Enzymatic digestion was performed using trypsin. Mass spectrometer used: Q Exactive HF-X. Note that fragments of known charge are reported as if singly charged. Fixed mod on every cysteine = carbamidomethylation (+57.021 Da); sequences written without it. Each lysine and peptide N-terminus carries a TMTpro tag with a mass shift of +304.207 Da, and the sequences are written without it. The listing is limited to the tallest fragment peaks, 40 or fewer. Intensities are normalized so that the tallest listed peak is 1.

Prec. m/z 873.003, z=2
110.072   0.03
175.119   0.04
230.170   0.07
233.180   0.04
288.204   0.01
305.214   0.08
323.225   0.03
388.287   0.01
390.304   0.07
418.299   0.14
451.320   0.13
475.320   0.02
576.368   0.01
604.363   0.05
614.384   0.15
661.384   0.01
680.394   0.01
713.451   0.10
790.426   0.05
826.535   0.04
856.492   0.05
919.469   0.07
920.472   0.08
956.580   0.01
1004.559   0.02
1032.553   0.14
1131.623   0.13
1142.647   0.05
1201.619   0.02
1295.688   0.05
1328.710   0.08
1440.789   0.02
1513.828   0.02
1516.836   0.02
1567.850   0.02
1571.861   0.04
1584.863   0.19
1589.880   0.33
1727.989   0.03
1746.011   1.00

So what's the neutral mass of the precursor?
Subtract 1.00728 from the m/z and multiply the result by 2: 1743.991 Da.

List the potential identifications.
IGEGEEIVYK (near certain, 99%)

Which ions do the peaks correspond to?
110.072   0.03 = unassigned
175.119   0.04 = unassigned
230.170   0.07 = unassigned
233.180   0.04 = unassigned
288.204   0.01 = unassigned
305.214   0.08 = whole tag
323.225   0.03 = unassigned
388.287   0.01 = unassigned
390.304   0.07 = a1
418.299   0.14 = b1
451.320   0.13 = y1
475.320   0.02 = b2
576.368   0.01 = a3
604.363   0.05 = b3
614.384   0.15 = y2
661.384   0.01 = b4
680.394   0.01 = unassigned
713.451   0.10 = y3
790.426   0.05 = b5
826.535   0.04 = y4
856.492   0.05 = unassigned
919.469   0.07 = b6
920.472   0.08 = unassigned
956.580   0.01 = unassigned
1004.559   0.02 = a7
1032.553   0.14 = b7
1131.623   0.13 = b8
1142.647   0.05 = unassigned
1201.619   0.02 = unassigned
1295.688   0.05 = unassigned
1328.710   0.08 = unassigned
1440.789   0.02 = unassigned
1513.828   0.02 = unassigned
1516.836   0.02 = unassigned
1567.850   0.02 = unassigned
1571.861   0.04 = unassigned
1584.863   0.19 = unassigned
1589.880   0.33 = unassigned
1727.989   0.03 = unassigned
1746.011   1.00 = unassigned

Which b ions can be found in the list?
b1, b2, b3, b4, b5, b6, b7 and b8.

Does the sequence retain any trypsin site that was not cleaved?
No missed sites.

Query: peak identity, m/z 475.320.
m/z 475.320 = b2; the first 2 residues (IG), charge 1+.

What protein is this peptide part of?
Lamin-B2 (LOC103051542, A0A9F5JBS4), residues 449 to 458.